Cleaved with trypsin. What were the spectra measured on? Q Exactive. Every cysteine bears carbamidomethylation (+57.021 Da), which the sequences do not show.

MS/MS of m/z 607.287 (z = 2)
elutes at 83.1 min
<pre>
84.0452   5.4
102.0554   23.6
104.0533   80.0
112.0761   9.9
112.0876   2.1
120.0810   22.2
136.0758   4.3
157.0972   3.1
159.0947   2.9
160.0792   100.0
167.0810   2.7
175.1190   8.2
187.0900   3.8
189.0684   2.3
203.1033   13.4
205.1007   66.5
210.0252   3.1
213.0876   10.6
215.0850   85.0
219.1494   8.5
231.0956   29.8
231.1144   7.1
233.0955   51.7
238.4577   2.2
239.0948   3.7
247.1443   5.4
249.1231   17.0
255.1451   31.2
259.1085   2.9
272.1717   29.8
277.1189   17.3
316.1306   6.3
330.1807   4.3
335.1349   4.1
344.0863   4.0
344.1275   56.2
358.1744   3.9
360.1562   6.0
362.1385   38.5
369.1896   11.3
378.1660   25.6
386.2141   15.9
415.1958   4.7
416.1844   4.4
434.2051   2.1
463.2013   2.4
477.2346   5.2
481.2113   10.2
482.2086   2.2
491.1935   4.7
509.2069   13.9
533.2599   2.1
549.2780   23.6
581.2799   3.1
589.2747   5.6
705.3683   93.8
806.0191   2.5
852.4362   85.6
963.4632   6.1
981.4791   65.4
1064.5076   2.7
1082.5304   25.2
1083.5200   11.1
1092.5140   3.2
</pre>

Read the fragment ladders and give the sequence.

The precursor has m/z 607.287 and charge 2+, which gives a neutral mass of 1212.559 Da.

In the y series, reading runs from the C-terminus and begins at water plus a proton (19.018):
y1 175.1190: +156.1012 = R
y2 272.1717: +97.0527 = P
y3 386.2141: +114.0424 = N
y4 549.2780: +163.0639 = Y
y? 705.3683: +156.0903 = possibly R, or G + V
y? 852.4362: +147.0679 = F
y? 981.4791: +129.0429 = E
y? 1082.5304: +101.0513 = T
Gap between the last y ion and the whole peptide (MH+): 131.04 = M

Stepping through the b ions from the N-terminus, beginning from a proton (1.007):
b2 233.0955: +232.0882 = possibly M + T
b3 362.1385: +129.0430 = E
b4 509.2069: +147.0684 = F

Combined: MTEF[156.0903]YNPR. These steps give only the mass of each gap.

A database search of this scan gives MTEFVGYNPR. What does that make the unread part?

156.0903: VG, 156.090 by calculation
The peptide's calculated mass is 1212.560 Da.

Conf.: very high
Identified fragments: 84.0452 is imm(E-18), 102.0554 is imm(E), 104.0533 is imm(M), 112.0876 is imm(R-17), 120.0810 is imm(F), 136.0758 is imm(Y), 157.0972 is internal VG, 175.1190 is y1, 203.1033 is internal TE-28, 205.1007 is a2, 213.0876 is internal TE-18, 215.0850 is b2-18, 219.1494 is internal FV-28, 231.0956 is internal TE, 233.0955 is b2, 247.1443 is internal FV, 249.1231 is internal EF-28, 255.1451 is y2-17, 259.1085 is internal EF-18, 272.1717 is y2, 277.1189 is internal EF, 335.1349 is internal GYN, 344.1275 is b3-18, 360.1562 is internal TEF-18, 362.1385 is b3, 369.1896 is y3-17, 378.1660 is internal TEF, 386.2141 is y3, 434.2051 is internal VGYN, 477.2346 is internal TEFV, 481.2113 is a4, 491.1935 is b4-18, 509.2069 is b4, 549.2780 is y4, 589.2747 is y5-17, 705.3683 is y6, 852.4362 is y7, 963.4632 is y8-18, 981.4791 is y8, 1064.5076 is y9-18, 1082.5304 is y9